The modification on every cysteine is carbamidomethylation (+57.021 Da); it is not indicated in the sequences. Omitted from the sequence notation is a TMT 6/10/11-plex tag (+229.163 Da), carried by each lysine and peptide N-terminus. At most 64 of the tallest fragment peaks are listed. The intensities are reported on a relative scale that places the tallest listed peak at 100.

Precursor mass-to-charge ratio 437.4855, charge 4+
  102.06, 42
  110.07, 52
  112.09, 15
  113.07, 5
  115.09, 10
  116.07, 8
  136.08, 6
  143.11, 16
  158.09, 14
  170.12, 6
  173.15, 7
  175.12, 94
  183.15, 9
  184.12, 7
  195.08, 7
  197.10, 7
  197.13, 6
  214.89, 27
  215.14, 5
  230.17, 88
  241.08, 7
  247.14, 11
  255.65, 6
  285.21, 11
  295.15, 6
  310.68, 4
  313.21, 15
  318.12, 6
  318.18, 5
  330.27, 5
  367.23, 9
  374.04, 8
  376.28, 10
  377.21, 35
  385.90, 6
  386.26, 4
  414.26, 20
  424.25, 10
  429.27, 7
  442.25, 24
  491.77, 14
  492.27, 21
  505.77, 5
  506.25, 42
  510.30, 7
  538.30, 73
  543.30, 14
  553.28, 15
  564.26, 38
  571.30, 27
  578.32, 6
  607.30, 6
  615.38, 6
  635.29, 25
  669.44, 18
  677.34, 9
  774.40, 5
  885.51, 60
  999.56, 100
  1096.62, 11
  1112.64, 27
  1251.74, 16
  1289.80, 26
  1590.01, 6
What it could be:
#1 M[+15.9949]EELNSEKHR (confidence 99%)
Modifications: oxidation on M1
Chemical formula: C67[13C]8H125N19[15N]2O24S
Bond coverage: 7 of 9
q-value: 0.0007
Measured neutral mass: 1745.913 Da
Ion assignments:
mz,ion
999.56,y_6
175.12,y_1
230.17,tag ion
885.51,y_5
110.07,immonium H
102.06,immonium E
506.25,b_2
377.21,b_1
1112.64,y_7
571.30,b_3-CH4SO
635.29,b_3
442.25,b_2-CH4SO
669.44,y_3
112.09,immonium R-NH3
491.77,y_6-NH3++
158.09,y_1-NH3
295.15,y_2-NH3
607.30,a_3

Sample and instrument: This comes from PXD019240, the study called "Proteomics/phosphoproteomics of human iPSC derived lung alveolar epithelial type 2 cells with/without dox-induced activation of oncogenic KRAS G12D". In terms of species, the sample is from Homo sapiens. Recorded for this sample: strain: iPSC line with NKX2-1 GFP and SFTPC tdTomato reporters; material: iPSC-derived alveolar epithelial type 2 cells; genotype: doxycycline-inducible KRAS G12D in AAVS1; extract: whole proteome; tmt mix: doxycycline vs vehicle. Peptides were produced with trypsin as the protease. Which instrument? Q Exactive HF-X. Charge deconvolution was applied to those fragments whose charge was readable.